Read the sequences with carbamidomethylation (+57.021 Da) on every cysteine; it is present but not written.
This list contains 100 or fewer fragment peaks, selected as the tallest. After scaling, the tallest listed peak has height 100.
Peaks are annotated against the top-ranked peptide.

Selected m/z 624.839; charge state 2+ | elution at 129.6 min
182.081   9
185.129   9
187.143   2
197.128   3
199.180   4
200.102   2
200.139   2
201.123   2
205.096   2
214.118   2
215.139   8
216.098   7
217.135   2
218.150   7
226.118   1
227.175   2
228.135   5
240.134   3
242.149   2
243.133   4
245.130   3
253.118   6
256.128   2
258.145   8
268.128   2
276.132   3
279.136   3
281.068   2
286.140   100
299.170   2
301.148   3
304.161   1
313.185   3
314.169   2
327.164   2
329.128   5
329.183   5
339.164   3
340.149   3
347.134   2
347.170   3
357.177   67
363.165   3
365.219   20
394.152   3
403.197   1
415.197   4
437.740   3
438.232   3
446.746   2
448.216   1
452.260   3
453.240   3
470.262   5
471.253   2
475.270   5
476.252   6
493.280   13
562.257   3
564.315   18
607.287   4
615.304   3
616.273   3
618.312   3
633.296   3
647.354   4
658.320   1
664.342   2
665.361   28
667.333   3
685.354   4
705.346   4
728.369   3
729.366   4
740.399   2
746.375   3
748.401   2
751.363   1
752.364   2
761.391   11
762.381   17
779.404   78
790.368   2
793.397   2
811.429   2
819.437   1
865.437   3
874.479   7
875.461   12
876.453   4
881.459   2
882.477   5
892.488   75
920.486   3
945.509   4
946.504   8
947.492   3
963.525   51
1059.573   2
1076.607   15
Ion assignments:
185.13: internal-LA
200.10: internal-AQ
200.14: y2-H2O
201.12: y2-NH3
216.10: internal-NT
218.15: y2
228.14: internal-LN
258.15: a2
268.13: b2-H2O
276.13: internal-QF
286.14: b2
299.17: internal-ALN
329.18: a3
339.16: b3-H2O
347.17: internal-AQF
357.18: b3
365.22: y3
437.74: y8-H2O^2
438.23: y8-NH3^2
446.75: y8^2
448.22: internal-TAQF
470.26: b4
476.25: y4-NH3
493.28: y4
564.32: y5
647.35: y6-H2O
665.36: y6
667.33: b6-H2O
685.35: b6
761.39: y7-H2O
762.38: y7-NH3
779.40: y7
874.48: y8-H2O
875.46: y8-NH3
892.49: y8
945.51: y9-H2O
946.50: y9-NH3
963.53: y9
1059.57: y10-NH3
1076.61: y10
Peptide candidates:
* (carb)-ELALNTAQFAK: confident, 99%
Theoretical neutral mass: 1247.6510 Da; Backbone bonds with an ion: 9 of 10; Taxon: Homo sapiens; Measured neutral mass: 1247.663 Da

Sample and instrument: The specimen is from Homo sapiens. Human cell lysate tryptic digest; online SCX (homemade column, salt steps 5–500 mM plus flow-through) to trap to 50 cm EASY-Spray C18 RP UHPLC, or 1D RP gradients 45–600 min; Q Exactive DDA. Conditions of this sample: run type: fraction series; material: cell lysate tryptic digest; method: 2D SCX-RP UHPLC-MS/MS, long gradients; fraction: SCX flow-through. The proteins underwent trypsin digestion. Note that fragmentation was by HCD.